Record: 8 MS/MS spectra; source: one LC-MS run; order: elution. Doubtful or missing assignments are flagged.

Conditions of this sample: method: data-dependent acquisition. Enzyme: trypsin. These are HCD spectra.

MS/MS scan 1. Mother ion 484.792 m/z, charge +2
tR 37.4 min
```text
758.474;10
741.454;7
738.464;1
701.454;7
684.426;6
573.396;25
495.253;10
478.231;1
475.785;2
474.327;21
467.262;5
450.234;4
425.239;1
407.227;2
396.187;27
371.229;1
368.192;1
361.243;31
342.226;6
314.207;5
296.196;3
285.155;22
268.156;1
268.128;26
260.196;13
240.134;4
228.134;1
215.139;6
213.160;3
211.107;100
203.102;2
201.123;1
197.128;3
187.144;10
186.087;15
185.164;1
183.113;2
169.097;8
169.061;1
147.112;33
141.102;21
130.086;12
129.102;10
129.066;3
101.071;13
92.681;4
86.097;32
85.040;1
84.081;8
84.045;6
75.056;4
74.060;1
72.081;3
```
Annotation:
- 147.11: y1 +K
- 260.20: y2 +I
- 361.24: y3 +T
- 474.33: y4 +I
- 573.40: y5 +V
- 701.45: y6 +Q
- 758.47: y7 +G
- 211.11: b2 +ID(-h2o)
- 268.13: b3 +G
- 396.19: b4 +Q
- 495.25: b5 +V
- 129.10: y1-18
- 130.09: y1-17
- 684.43: y6-17
- 342.23: y6-18^2
- 741.45: y7-17
- 371.23: y7-17^2
- 478.23: b5-17
- 183.11: a2
- 240.13: a3
- 368.19: a4
- 467.26: a5
- 475.79: precursor-18^2
- 185.16: internal VI-28
- 186.09: internal GQ
- 187.14: internal IT-28
- 197.13: internal IT-18
- 213.16: internal VI
- 215.14: internal IT
- 228.13: internal QV
- 285.16: internal GQV
- 296.20: internal VIT-18
- 314.21: internal VIT
- 72.08: immonium V
- 74.06: immonium T
- 84.05: immonium Q-17
- 84.08: immonium K-17
- 86.10: immonium L/I
- 101.07: immonium Q
Putative peptide: ID(-h2o)GQVITIK (prob. 90%)
Molecular formula: C44H77N11O13
Matched intensity: 90%
Backbone bonds with an ion: 7 of 8

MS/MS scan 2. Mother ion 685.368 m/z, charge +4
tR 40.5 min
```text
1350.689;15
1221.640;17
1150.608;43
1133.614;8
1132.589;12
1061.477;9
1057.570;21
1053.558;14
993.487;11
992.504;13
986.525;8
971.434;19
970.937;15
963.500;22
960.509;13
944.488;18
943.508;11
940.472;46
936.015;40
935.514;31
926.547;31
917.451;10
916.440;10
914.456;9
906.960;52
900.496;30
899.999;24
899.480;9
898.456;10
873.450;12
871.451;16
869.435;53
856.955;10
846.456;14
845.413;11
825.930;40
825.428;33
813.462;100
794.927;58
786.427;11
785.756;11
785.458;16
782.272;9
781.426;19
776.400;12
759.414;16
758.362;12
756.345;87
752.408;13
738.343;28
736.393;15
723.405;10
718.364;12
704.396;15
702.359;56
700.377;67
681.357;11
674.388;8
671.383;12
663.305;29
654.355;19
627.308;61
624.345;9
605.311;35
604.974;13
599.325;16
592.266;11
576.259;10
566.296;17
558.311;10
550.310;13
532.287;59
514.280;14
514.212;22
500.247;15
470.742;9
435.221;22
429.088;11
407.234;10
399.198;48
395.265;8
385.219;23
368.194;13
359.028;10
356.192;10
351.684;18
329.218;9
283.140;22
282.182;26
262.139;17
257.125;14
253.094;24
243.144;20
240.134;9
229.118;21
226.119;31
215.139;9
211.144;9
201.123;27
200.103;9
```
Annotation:
- 262.14: y2 +DK
- 399.20: y3 +H
- 200.10: y3^2
- 627.31: y5 +LD
- 756.35: y6 +E
- 869.44: y7 +I
- 435.22: y7^2
- 940.47: y8 +A
- 470.74: y8^2
- 1053.56: y9 +L
- 1150.61: y10 +P
- 1221.64: y11 +A
- 1350.69: y12 +E
- 825.43: y15^2 +GGK(cam)
- 906.96: y16^2 +Y
- 604.97: y16^3
- 963.50: y17^2 +I
- 736.39: y20^3 +PAI
- 257.13: b3 +AAN
- 385.22: b4 +K
- 532.29: b5 +F
- 700.38: b7 +PA
- 813.46: b8 +I
- 407.23: b8^2
- 926.55: b9 +I
- 759.41: b14^2
- 794.93: b15^2 +A
- 900.00: b17^2 +PL
- 935.51: b18^2 +A
- 738.34: y6-18
- 1132.59: y10-18
- 368.19: b4-17
- 514.28: b5-18
- 201.12: internal LD-28
- 211.14: internal PL
- 229.12: internal LD
- 243.14: internal NK
- 253.09: internal DH
- 282.18: internal PAI
- 395.27: internal PAII
- 825.93: y15^2 M+1
- 900.50: b17^2 M+1
- 936.02: b18^2 M+1
Putative peptide: AANKFPAIIYGGK(cam)EAPLAIELDHDK (prob. 65%); alternatively none of these (prob. 35%)

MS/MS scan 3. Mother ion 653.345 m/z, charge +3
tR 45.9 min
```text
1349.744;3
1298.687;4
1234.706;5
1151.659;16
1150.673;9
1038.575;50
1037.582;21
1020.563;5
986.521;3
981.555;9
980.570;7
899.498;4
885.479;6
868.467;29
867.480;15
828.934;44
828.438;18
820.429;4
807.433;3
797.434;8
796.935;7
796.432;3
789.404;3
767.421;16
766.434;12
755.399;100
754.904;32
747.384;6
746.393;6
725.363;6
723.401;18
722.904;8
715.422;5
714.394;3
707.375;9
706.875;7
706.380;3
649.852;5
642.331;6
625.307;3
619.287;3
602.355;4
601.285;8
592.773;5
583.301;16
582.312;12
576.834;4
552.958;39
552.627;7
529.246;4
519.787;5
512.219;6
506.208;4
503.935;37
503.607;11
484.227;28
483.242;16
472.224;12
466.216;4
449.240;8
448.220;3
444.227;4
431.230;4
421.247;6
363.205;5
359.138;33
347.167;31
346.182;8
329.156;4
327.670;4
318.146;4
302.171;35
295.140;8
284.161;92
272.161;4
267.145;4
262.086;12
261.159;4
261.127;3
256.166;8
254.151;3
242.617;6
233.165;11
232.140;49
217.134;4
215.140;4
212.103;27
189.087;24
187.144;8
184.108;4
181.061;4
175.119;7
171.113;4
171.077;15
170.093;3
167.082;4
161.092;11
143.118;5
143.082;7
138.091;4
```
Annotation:
- 175.12: y1 +R
- 232.14: y2 +G
- 347.17: y3 +N(deam)
- 484.23: y4 +H
- 242.62: y4^2
- 583.30: y5 +V
- 327.67: y6^2 +A
- 767.42: y7 +I
- 868.47: y8 +T
- 981.56: y9 +L
- 1038.58: y10 +G
- 519.79: y10^2
- 1151.66: y11 +I
- 1298.69: y12 +M(ox)
- 649.85: y12^2
- 706.88: y13^2 +N
- 755.40: y14^2 +P
- 828.93: y15^2 +F
- 552.96: y15^3
- 885.48: y16^2 +I
- 189.09: b2 +ST
- 302.17: b3 +I
- 449.24: b4 +F
- 329.16: y3-18
- 466.22: y4-18
- 1020.56: y10-18
- 723.40: y14-64^2
- 746.39: y14-18^2
- 796.94: y15-64^2
- 820.43: y15-17^2
- 171.08: b2-18
- 284.16: b3-18
- 431.23: b4-18
- 642.33: b6-18
- 797.43: b15-18^2
- 161.09: a2
- 421.25: a4
- 143.12: internal IG-28
- 171.11: internal IG
- 184.11: internal PN-28
- 187.14: internal TI-28
- 212.10: internal PN
- 215.14: internal TI
- 233.17: internal IF-28
- 254.15: internal GLT-18
- 261.13: internal M(ox)I
- 261.16: internal IF
- 262.09: internal NM(ox)
- 272.16: internal GLT
- 318.15: internal M(ox)IG
- 359.14: internal PNM(ox)
- 472.22: internal PNM(ox)I
- 506.21: internal FPNM(ox)
- 529.25: internal PNM(ox)IG
- 707.38: y13^2 M+1
Putative peptide: STIFPNM(ox)IGLTIAVHN(deam)GR (prob. 98%)
Molecular formula: C86H140N24O26S
Matched intensity: 71%
Backbone bonds with an ion: 16 of 17

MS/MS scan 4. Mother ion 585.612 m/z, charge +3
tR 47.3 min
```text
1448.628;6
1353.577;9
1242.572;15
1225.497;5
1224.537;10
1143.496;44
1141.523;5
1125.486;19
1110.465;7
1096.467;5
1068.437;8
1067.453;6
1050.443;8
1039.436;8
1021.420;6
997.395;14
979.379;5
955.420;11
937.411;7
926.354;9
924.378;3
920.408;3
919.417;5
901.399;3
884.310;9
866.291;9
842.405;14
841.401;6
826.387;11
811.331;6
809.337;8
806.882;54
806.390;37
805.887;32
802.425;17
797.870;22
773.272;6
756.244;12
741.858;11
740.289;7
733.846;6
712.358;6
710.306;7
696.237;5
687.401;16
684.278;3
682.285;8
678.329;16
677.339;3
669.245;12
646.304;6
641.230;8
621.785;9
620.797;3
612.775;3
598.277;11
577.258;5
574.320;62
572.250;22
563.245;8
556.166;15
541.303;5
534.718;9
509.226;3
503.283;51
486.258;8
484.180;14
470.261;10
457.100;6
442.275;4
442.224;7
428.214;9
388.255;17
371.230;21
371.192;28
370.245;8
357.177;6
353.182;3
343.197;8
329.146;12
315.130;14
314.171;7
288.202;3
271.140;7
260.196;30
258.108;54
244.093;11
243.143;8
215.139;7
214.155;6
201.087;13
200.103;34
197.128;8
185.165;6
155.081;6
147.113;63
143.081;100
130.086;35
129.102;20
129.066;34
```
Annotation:
- 147.11: y1 +K
- 260.20: y2 +I
- 388.26: y3 +Q
- 503.28: y4 +D
- 574.32: y5 +A
- 687.40: y6 +L
- 802.43: y7 +D
- 1143.50: y10 +GME(al)
- 572.25: y10^2
- 1242.57: y11 +V
- 621.79: y11^2
- 678.33: y12^2 +L
- 806.88: y15^2 +GAE
- 842.41: y16^2 +A
- 143.08: b2 +AA
- 200.10: b3 +G
- 271.14: b4 +A
- 1068.44: b11
- 129.10: y1-18
- 130.09: y1-17
- 370.25: y3-18
- 371.23: y3-17
- 486.26: y4-17
- 243.14: y4-18^2
- 937.41: y8-18
- 1125.49: y10-18
- 563.25: y10-18^2
- 1224.54: y11-18
- 612.78: y11-18^2
- 733.85: y13-18^2
- 797.87: y15-18^2
- 129.07: internal AG
- 201.09: internal AE
- 244.09: internal DQ
- 258.11: internal GAE
- 314.17: internal AEL
- 315.13: internal ADQ
- 329.15: internal AGAE
- 357.18: internal DQI
- 371.19: internal GAEL
- 428.21: internal LADQ
- 457.10: internal GME(al)D
Putative peptide: AAGAELVGMEDLADQIK with an aluminium ion in place of three protons (+23.958 Da) (unlocalised) (prob. 90%)

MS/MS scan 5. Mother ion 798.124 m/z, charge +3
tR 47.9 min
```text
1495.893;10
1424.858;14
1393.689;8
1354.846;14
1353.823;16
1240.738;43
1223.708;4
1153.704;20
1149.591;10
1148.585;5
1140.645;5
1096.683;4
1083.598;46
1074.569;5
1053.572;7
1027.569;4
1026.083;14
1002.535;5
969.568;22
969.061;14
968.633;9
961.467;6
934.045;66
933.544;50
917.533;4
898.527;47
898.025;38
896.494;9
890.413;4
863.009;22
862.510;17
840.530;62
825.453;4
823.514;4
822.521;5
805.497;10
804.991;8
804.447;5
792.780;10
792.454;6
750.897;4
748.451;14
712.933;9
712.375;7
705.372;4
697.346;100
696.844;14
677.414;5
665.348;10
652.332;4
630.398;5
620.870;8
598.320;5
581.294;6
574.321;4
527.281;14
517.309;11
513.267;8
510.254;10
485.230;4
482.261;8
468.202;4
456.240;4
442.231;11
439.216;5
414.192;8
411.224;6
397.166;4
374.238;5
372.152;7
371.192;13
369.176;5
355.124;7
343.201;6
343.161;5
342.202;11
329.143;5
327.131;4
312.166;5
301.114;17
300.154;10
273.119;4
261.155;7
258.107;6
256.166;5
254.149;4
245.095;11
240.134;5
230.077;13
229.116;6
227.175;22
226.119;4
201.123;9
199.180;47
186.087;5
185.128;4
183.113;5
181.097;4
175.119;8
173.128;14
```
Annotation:
- 175.12: y1 +R
- 517.31: y4 +TK(ac)A
- 630.40: y5 +I
- 840.53: y7 +PL
- 968.63: y8 +K
- 1096.68: y9 +Q
- 1153.70: y10 +G
- 1240.74: y11 +S
- 620.87: y11^2
- 1353.82: y12 +I
- 677.41: y12^2
- 1424.86: y13 +A
- 712.93: y13^2
- 1495.89: y14 +A
- 748.45: y14^2
- 804.99: y15^2 +L
- 862.51: y16^2 +D
- 898.03: y17^2 +A
- 933.54: y18^2 +A
- 969.06: y19^2 +A
- 1026.08: y20^2 +N
- 1083.60: y21^2 +D
- 227.18: b2 +LL
- 342.20: b3 +D
- 456.24: b4 +N
- 527.28: b5 +A
- 598.32: b6 +A
- 825.45: b17^2
- 822.52: y7-18
- 1223.71: y11-17
- 439.22: b4-17
- 510.25: b5-17
- 581.29: b6-17
- 652.33: b7-17
- 199.18: a2
- 792.45: precursor-17^3
- 173.13: internal IS-28
- 183.11: internal IS-18
- 185.13: internal LA
- 186.09: internal NA
- 201.12: internal IS
- 229.12: internal LD
- 230.08: internal DN
- 256.17: internal LAA
- 258.11: internal AAD
- 273.12: internal SGQ
- 300.15: internal ADL
- 301.11: internal DNA
- 329.14: internal AAAD
- 343.16: internal LDN
- 371.19: internal AADL
- 372.15: internal DNAA
- 805.50: y15^2 M+1
- 863.01: y16^2 M+1
- 898.53: y17^2 M+1
- 934.05: y18^2 M+1
- 969.57: y19^2 M+1
Putative peptide: LLDNAAADLAAISGQKPLITK(ac)AR (prob. 80%); alternatively none of these (prob. 20%)

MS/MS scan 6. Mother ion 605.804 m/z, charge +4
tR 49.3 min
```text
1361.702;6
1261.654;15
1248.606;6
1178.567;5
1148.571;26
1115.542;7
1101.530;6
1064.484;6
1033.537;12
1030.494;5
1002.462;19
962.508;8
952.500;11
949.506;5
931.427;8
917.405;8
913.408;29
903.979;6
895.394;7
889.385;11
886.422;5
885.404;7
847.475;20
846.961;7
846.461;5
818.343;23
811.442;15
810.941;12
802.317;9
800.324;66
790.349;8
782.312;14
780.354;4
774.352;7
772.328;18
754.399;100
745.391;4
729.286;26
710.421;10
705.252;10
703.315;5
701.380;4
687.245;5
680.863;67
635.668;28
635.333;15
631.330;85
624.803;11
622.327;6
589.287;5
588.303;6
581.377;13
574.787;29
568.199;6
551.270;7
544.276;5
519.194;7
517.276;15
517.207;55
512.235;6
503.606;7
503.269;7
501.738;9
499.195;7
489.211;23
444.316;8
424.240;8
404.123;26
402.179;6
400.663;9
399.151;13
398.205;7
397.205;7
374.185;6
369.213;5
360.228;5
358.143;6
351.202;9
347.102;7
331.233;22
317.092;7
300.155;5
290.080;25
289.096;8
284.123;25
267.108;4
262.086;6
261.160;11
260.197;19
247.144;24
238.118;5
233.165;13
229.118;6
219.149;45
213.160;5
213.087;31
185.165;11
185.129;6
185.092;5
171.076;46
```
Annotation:
- 260.20: y2 +IK
- 331.23: y3 +A
- 444.32: y4 +I
- 581.38: y5 +H
- 710.42: y6 +E
- 847.48: y7 +H
- 424.24: y7^2
- 962.51: y8 +D
- 1033.54: y9 +A
- 517.28: y9^2
- 1148.57: y10 +D
- 574.79: y10^2
- 1261.65: y11 +I
- 631.33: y11^2
- 680.86: y12^2 +V
- 754.40: y13^2 +F
- 503.27: y13^3
- 810.94: y14^2 +L
- 846.46: y15^2 +A
- 903.98: y16^2 +D
- 952.50: y17^2 +P
- 635.33: y17^3
- 290.08: b2 +(carb)-DM
- 347.10: b3 +G
- 404.12: b4 +G
- 517.21: b5 +L
- 729.29: b7 +PD
- 800.32: b8 +A
- 913.41: b9 +L
- 622.33: y11-18^2
- 745.39: y13-18^2
- 499.20: b5-18
- 782.31: b8-18
- 895.39: b9-18
- 262.09: a2
- 489.21: a5
- 772.33: a8
- 185.09: internal PD-28
- 185.13: internal AL
- 185.17: internal VI-28
- 213.09: internal PD
- 213.16: internal VI
- 219.15: internal FV-28
- 229.12: internal ID
- 233.17: internal LF-28
- 247.14: internal FV
- 261.16: internal LF
- 267.11: internal HE
- 284.12: internal PDA
- 300.16: internal DAL
- 360.23: internal LFV
- 397.21: internal LPDA
- 519.19: internal DHEH
- 544.28: internal PDALF
- 503.61: y13^3 M+1
- 635.67: y17^3 M+1
- 811.44: y14^2 M+1
- 846.96: y15^2 M+1
Putative peptide: (carb)-DMGGLPDALFVIDADHEHIAIK (prob. 40%); alternatively none of these (prob. 60%)

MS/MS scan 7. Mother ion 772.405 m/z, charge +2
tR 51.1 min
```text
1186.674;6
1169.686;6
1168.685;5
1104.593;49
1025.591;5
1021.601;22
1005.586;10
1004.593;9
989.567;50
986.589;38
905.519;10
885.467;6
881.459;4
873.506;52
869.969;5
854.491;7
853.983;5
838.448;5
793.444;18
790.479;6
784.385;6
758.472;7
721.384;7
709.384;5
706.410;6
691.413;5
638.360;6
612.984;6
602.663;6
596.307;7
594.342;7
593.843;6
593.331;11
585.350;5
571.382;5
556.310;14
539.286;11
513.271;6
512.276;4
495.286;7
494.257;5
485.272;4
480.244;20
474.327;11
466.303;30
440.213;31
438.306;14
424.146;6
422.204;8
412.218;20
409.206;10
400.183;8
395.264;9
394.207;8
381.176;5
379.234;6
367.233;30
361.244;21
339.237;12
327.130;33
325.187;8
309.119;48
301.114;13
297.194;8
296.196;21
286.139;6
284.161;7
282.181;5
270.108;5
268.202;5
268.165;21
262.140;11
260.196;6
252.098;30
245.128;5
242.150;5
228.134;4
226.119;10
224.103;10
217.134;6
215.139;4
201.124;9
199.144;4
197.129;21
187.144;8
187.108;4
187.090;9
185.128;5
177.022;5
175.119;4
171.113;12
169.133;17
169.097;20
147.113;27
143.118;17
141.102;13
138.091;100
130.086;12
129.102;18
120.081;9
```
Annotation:
- 147.11: y1 +K
- 262.14: y2 +D
- 409.21: y3 +F
- 480.24: y4 +A
- 593.33: y5 +I
- 706.41: y6 +L
- 793.44: y7 +S
- 989.57: y9 +PV
- 495.29: y9^2
- 1104.59: y10 +D
- 270.11: b3 +D(-h2o)AT
- 327.13: b4 +G
- 440.21: b5 +I
- 129.10: y1-18
- 130.09: y1-17
- 252.10: b3-18
- 309.12: b4-18
- 422.20: b5-18
- 412.22: a5
- 284.16: internal PVS
- 286.14: internal GID
- 120.08: immonium F
Putative peptide: D(-h2o)ATGIDPVSLIAFDK (prob. 60%); alternatively DAT(-h2o)GIDPVSLIAFDK (prob. 30%)
Too few site-determining ions to place the modification firmly.

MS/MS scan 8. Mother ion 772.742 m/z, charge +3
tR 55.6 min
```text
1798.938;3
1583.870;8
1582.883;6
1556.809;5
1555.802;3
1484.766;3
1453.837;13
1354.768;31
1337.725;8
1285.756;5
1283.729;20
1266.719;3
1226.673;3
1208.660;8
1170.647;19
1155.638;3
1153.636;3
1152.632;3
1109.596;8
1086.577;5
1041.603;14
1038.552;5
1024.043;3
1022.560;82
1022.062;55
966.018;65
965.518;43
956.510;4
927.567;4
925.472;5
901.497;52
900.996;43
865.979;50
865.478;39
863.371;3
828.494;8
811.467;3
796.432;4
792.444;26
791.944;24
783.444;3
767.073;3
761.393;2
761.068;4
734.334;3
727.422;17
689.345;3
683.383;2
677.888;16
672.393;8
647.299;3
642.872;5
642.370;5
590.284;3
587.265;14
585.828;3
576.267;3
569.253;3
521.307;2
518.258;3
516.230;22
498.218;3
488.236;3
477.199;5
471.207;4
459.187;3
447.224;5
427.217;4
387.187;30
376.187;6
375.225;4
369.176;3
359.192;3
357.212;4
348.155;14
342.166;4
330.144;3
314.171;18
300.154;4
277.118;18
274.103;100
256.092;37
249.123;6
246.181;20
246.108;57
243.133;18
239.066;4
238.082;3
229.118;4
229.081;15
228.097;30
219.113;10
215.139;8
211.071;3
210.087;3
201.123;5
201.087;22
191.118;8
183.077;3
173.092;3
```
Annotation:
- 246.18: y2 +VK
- 375.23: y3 +E
- 672.39: y6 +PTV
- 828.49: y7 +R
- 927.57: y8 +V
- 1041.60: y9 +N
- 521.31: y9^2
- 1170.65: y10 +E
- 585.83: y10^2
- 1283.73: y11 +L
- 642.37: y11^2
- 1354.77: y12 +A
- 677.89: y12^2
- 1453.84: y13 +V
- 727.42: y13^2
- 1582.88: y14 +E
- 791.94: y14^2
- 865.48: y15^2 +F
- 901.00: y16^2 +A
- 965.52: y17^2 +E
- 1022.06: y18^2 +L
- 1086.58: y19^2 +E
- 274.10: b2 +(cam)-SE
- 387.19: b3 +L
- 516.23: b4 +E
- 587.27: b5 +A
- 734.33: b6 +F
- 863.37: b7 +E
- 357.21: y3-18
- 811.47: y7-17
- 1152.63: y10-18
- 956.51: y17-18^2
- 256.09: b2-18
- 369.18: b3-18
- 498.22: b4-18
- 569.25: b5-18
- 246.11: a2
- 359.19: a3
- 488.24: a4
- 173.09: internal EA-28
- 183.08: internal EA-18
- 191.12: internal AF-28
- 201.09: internal EA
- 201.12: internal TV
- 215.14: internal EL-28
- 219.11: internal AF
- 229.12: internal EV
- 243.13: internal EL
- 249.12: internal FE-28
- 277.12: internal FE
- 300.15: internal EVA
- 314.17: internal LEA
- 330.14: internal EAF-18
- 348.16: internal EAF
- 376.19: internal FEV
- 427.22: internal PTVE
- 447.22: internal AFEV
- 477.20: internal EAFE
- 642.87: y11^2 M+1
- 792.44: y14^2 M+1
- 865.98: y15^2 M+1
- 901.50: y16^2 M+1
- 966.02: y17^2 M+1
- 1022.56: y18^2 M+1
- 1153.64: y10-18 M+1
Putative peptide: (cam)-SELEAFEVALENVRPTVEVK (prob. 80%); alternatively SE(cam)LEAFEVALENVRPTVEVK (prob. 5%); alternatively none of these (prob. 15%)
Too few site-determining ions to place the modification firmly.